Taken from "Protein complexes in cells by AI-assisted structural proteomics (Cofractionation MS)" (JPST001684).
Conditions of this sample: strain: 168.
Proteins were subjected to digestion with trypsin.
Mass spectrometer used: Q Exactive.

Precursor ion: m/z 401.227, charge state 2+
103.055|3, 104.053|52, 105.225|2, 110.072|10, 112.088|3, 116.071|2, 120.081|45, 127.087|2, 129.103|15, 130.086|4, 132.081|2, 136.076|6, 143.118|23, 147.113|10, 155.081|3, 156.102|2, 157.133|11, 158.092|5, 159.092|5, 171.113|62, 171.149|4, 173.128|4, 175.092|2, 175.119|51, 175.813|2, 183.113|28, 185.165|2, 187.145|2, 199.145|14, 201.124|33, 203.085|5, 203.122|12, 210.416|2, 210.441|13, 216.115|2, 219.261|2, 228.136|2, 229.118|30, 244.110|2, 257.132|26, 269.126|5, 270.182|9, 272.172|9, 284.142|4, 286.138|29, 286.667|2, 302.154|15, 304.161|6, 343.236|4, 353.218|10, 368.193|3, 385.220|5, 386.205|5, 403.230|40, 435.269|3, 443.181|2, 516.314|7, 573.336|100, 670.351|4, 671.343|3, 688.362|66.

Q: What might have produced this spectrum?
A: LDGIVER 99%

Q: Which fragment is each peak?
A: 175.12 [y1] | 304.16 [y2] | 403.23 [y3] | 516.31 [y4] | 573.34 [y5] | 688.36 [y6] | 229.12 [b2] | 286.14 [b3] | 158.09 [y1-NH3] | 385.22 [y3-H2O] | 386.21 [y3-NH3] | 670.35 [y6-H2O] | 201.12 [a2] | 143.12 [int GI-CO] | 171.11 [int GI] | 270.18 [int GIV] | 112.09 [imm. R-NH3]

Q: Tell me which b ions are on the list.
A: b2 and b3.

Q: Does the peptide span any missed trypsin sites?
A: No missed sites.

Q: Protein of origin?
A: DNA methyltransferase A (dnmA, O31504), residues 846 to 852.

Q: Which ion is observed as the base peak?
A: The ion at m/z 573.336 is y5, corresponding to the last 5 residues (GIVER), charge 1+.